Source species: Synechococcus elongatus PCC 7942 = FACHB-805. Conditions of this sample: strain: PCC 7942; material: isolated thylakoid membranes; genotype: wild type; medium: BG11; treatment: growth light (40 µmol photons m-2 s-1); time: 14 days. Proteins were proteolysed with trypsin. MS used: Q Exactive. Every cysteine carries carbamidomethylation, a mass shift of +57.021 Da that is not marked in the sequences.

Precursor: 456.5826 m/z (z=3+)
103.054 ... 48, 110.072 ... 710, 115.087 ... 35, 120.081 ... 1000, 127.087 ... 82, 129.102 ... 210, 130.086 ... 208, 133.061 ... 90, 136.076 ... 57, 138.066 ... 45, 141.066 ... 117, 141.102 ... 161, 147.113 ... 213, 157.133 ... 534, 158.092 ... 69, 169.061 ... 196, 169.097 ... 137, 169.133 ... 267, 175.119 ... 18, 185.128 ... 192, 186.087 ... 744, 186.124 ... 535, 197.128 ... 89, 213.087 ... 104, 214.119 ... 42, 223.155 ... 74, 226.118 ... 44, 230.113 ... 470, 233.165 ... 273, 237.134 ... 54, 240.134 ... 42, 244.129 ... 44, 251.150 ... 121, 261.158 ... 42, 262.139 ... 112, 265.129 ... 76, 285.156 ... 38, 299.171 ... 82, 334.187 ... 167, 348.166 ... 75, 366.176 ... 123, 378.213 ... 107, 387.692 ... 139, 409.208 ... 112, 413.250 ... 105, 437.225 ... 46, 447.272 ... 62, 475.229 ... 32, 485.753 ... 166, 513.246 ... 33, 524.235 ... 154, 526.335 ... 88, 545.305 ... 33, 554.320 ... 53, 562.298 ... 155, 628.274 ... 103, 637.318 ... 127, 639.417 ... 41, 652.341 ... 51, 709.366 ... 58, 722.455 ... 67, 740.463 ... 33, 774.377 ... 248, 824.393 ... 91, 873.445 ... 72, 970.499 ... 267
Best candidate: LANVPVHLDFDK
Reliability: high, 99%
Competing matches: nothing close
Modifications: none
Elemental formula: C63H98N16O18
Calculated monoisotopic mass: 1366.7245 Da
Error: +1.1 ppm
Backbone bonds with an ion: 10 of 11
Neutral mass: 1366.726 Da
Cleavage: one end was not made by the enzyme
Residues whose order the peaks leave open: L1-A2
Fragment ions: 110.07 (Imm-H) | 120.08 (Imm-F) | 129.10 (y1-H2O) | 130.09 (y1-NH3) | 147.11 (y1) | 157.13 (a2) | 158.09 (int AN-CO) | 169.13 (int VP-CO) | 185.13 (b2) | 186.09 (int AN) | 186.12 (int NV-CO) | 197.13 (int VP) | 214.12 (int NV) | 223.16 (int HL-CO) | 237.13 (int VH) | 244.13 (y2-H2O) | 251.15 (int HL) | 262.14 (y2) | 285.16 (int ANV) | 299.17 (b3) | 334.19 (int PVH) | 366.18 (int HLD) | 387.69 (y6²⁺) | 409.21 (y3) | 437.23 (y7²⁺) | 447.27 (int PVHL) | 485.75 (y8²⁺) | 513.25 (int HLDF) | 524.24 (y4) | 562.30 (int PVHLD) | 637.32 (y5) | 709.37 (int PVHLDF) | 774.38 (y6) | 873.45 (y7) | 970.50 (y8)